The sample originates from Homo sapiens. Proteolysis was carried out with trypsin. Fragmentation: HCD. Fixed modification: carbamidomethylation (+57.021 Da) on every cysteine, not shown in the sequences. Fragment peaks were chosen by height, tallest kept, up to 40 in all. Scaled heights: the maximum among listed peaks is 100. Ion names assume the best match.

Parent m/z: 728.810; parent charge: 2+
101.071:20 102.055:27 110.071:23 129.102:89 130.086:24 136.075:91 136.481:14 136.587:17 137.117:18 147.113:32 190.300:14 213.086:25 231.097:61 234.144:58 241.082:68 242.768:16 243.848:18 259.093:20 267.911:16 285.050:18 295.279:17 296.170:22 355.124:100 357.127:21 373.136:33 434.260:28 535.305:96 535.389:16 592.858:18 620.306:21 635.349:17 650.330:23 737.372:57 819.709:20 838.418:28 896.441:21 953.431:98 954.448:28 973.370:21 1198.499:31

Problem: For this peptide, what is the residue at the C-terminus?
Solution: K, lysine.

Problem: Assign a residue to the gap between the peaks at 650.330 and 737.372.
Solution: The match is serine (S): gap 87.042, residue mass 87.032.

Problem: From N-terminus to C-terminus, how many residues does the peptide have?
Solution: Residues: 13.

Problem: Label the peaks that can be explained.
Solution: {"355.124": "b3-18", "953.431": "y9", "535.305": "y5", "129.102": "y1-18", "241.082": "b2-18", "231.097": "a2", "234.144": "y2", "737.372": "y7", "373.136": "b3", "147.113": "y1", "838.418": "y8", "434.260": "y4", "102.055": "a1", "130.086": "y1-17", "650.330": "y6", "259.093": "b2"}

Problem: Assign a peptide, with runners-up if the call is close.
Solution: EENMDTSN(deam)TSISK
Certainty: very strong

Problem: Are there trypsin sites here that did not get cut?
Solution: The peptide contains none.

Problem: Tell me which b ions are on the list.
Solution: b2 and b3.

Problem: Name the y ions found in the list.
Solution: y1, y2, y4, y5, y6, y7, y8 and y9.